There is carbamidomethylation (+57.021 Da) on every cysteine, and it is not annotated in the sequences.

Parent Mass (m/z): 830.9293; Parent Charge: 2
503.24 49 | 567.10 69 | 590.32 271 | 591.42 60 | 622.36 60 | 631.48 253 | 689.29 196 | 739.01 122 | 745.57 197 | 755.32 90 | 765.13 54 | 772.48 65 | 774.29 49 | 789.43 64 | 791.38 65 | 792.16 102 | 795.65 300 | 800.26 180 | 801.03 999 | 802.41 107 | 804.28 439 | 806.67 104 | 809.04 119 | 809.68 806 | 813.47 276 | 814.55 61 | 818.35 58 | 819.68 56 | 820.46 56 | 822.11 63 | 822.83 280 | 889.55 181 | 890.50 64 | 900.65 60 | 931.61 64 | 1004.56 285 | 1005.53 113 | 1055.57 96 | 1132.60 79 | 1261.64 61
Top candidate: [Carbamyl]-QLDEKDSLVSQLSR, probability 85%; else anything else, probability 15%
Mods: carbamylation on the N-terminus
Molecular formula: C68H117N21O27
Mass error: +0.8 ppm
Backbone bonds with an ion: 9 of 13
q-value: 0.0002
Protein match: Myosin-1 (Myh1, Q5SX40)
Organism: Mus musculus
Neutral mass: 1659.844 Da
What each peak is:
503.24 49 y4 | 567.10 69 ? | 590.32 271 y5 | 591.42 60 y5 M+1 | 622.36 60 y11-H2O++ | 631.48 253 y11++ | 689.29 196 y6 | 739.01 122 ? | 745.57 197 y13++ | 755.32 90 b6-NH3 | 765.13 54 ? | 772.48 65 b6 | 774.29 49 ? | 789.43 64 ? | 791.38 65 ? | 792.16 102 ? | 795.65 300 ? | 800.26 180 ? | 801.03 999 ? | 802.41 107 y7 | 804.28 439 ? | 806.67 104 ? | 809.04 119 ? | 809.68 806 ? | 813.47 276 ? | 814.55 61 ? | 818.35 58 ? | 819.68 56 ? | 820.46 56 ? | 822.11 63 prec-H2O++ | 822.83 280 ? | 889.55 181 y8 | 890.50 64 y8 M+1 | 900.65 60 ? | 931.61 64 ? | 1004.56 285 y9 | 1005.53 113 y9 M+1 | 1055.57 96 ? | 1132.60 79 y10 | 1261.64 61 y11

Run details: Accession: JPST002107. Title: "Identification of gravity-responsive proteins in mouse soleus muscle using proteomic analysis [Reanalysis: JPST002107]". Taxonomy: Mus musculus. Conditions of this sample: strain: C57BL/6J; material: soleus muscle; treatment: hindlimb unloading. The digest was prepared with trypsin. The instrument was LTQ Orbitrap Elite. Fragment tolerance: 0.5 m/z.